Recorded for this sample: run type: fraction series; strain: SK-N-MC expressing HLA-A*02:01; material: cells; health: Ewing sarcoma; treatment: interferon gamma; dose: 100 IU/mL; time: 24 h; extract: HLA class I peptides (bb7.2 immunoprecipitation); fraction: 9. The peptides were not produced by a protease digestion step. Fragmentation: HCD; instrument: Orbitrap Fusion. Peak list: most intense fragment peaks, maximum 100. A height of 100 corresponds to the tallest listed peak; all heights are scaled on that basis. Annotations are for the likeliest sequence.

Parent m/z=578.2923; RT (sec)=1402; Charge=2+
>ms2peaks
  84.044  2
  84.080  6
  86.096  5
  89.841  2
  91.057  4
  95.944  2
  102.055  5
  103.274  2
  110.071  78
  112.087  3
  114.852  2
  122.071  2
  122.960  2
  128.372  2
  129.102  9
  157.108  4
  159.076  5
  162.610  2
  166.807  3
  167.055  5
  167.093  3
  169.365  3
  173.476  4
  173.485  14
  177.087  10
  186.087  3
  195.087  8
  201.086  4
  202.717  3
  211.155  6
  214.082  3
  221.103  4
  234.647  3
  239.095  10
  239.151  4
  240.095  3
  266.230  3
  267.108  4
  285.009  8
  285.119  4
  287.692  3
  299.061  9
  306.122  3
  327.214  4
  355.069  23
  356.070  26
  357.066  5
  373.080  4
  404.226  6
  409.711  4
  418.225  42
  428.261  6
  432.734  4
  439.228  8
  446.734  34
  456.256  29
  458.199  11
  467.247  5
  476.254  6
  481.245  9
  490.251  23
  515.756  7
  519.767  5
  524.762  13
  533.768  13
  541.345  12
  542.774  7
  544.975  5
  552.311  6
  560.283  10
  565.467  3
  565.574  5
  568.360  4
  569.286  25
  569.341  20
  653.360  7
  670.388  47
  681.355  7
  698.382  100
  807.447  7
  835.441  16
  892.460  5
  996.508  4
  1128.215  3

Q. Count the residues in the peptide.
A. Its length is 11 residues.

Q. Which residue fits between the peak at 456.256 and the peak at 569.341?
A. gap=113.085; residue=leucine or isoleucine (L/I); residue mass=113.084

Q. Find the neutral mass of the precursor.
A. The neutral mass is 1154.570 Da, from (m/z − 1.00728) × 2.

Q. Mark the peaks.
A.
177.087: y2 +SA
458.199: y5 +HGS
327.214: b3 +RVA
456.256: b4 +E
569.341: b5 +L
698.382: b6 +E
835.441: b7 +H
418.225: b7(2+)
892.460: b8 +G
446.734: b8(2+)
490.251: b9(2+) +S
533.768: b10(2+) +S
159.076: y2-18
285.119: y6-18(2+)
239.151: b2-17
439.228: b4-17
552.311: b5-17
681.355: b6-17
409.711: b7-17(2+)
481.245: b9-18(2+)
524.762: b10-18(2+)
428.261: a4
541.345: a5
670.388: a6
807.447: a7
569.286: p-18(2+)
167.093: internal HG-28
195.087: internal HG
201.086: internal AE
267.108: internal EH
84.044: imm. E-18
86.096: imm. L/I
102.055: imm. E
110.071: imm. H
112.087: imm. R-17

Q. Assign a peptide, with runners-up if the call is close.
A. RVAELEHGSSA - confident

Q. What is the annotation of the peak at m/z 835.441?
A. At m/z 835.441: b7, corresponding to the first 7 residues (RVAELEH), charge 1+.

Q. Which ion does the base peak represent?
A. m/z 698.382 is due to b6, that is, the first 6 residues (RVAELE), charge 1+.

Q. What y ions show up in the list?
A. y2 and y5.

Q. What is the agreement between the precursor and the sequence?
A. The m/z should be 578.2913 in theory, so the error is +1.8 ppm.